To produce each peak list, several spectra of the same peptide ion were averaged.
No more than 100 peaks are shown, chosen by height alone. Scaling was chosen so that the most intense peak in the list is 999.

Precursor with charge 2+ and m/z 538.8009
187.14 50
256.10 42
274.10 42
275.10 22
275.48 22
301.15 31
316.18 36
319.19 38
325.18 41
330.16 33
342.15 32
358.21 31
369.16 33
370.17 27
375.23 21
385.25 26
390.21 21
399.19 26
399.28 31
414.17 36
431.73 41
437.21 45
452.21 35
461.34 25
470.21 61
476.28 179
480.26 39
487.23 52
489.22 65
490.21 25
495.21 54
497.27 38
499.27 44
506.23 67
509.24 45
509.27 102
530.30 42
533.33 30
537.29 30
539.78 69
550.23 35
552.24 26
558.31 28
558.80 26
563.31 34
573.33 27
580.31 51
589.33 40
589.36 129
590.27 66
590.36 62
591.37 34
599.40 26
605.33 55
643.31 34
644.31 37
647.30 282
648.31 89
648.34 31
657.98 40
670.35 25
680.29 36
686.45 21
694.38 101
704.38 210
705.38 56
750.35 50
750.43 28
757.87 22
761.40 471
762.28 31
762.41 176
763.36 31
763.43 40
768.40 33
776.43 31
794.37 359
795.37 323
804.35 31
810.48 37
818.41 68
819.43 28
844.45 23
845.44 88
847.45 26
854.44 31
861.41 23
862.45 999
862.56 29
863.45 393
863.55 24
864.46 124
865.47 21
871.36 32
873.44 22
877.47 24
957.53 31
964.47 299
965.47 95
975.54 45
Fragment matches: 187.14 = a2, 274.10 = internal-TGD, 316.18 = b3, 330.16 = internal-DIT, 358.21 = y3-NH3, 375.23 = y3, 431.73 = y8^2, 470.21 = b5-H2O, 476.28 = y4, 530.30 = p-NH3^2, 589.36 = y5, 590.36 = y5 isotope, 704.38 = y6, 705.38 = y6 isotope, 761.40 = y7, 762.41 = y7 isotope, 844.45 = y8-H2O, 845.44 = y8-NH3, 862.45 = y8, 863.45 = y8 isotope, 864.46 = y8 2nd isotope, 865.47 = y8 3rd isotope, 957.53 = y9-H2O, 975.54 = y9
Best hit: TLTGDITSLR
Est. probability: 99%
Modified residues: none; Formula: C45H81N13O17; Calculated monoisotopic mass: 1075.5873 Da; Residues the ladder does not order: S8-R10

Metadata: This sample is of Zea mays origin. The spectra were recorded with CID fragmentation.